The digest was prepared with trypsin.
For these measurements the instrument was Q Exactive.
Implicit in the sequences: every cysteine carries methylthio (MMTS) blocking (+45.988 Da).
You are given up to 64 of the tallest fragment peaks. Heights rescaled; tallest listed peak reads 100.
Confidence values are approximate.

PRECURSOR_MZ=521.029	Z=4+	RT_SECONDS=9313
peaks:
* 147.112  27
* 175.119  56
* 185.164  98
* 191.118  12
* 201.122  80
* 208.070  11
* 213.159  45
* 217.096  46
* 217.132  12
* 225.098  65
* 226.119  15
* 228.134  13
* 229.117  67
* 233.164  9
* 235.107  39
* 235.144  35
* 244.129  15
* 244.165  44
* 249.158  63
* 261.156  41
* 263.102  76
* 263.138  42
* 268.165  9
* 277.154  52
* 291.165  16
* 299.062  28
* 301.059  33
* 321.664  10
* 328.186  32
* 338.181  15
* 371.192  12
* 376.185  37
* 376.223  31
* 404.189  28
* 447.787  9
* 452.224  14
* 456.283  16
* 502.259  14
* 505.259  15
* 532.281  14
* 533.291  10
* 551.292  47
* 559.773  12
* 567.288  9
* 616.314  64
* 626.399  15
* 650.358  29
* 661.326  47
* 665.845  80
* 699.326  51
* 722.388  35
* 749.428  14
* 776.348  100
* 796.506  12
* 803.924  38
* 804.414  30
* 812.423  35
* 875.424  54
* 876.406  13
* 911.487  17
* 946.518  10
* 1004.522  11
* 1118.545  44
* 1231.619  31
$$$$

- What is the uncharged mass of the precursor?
  2080.087 Da. Working: subtract the proton mass 1.00728 from the m/z, then multiply by 4.

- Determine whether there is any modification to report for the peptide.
  No, there is none to report.

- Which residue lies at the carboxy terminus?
  R, that is, arginine.

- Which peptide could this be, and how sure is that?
  FDLVYLVLDKVDEKNDR - secure, 99%

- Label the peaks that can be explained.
  175.119 is y1, 235.107 is a2, 263.102 is b2, 328.186 is internal-DLV, 376.185 is b3, 376.223 is internal-LVY, 404.189 is y3, 456.283 is internal-VLDK, 502.259 is y8^2, 532.281 is y4, 559.773 is y9^2, 616.314 is y10^2, 661.326 is y5, 665.845 is y11^2, 722.388 is y12^2, 776.348 is y6, 803.924 is y13^2, 875.424 is y7, 1118.545 is y9, 1231.619 is y10

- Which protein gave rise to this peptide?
  DNA replication licensing factor MCM4 (MCM4, P30665), residues 702 to 718.

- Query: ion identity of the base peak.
  The signal at m/z 776.348 corresponds to y6, namely the last 6 residues (DEKNDR), charge 1+.

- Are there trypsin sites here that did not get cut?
  Cleavage did not occur after K10 and K14; the total is 2.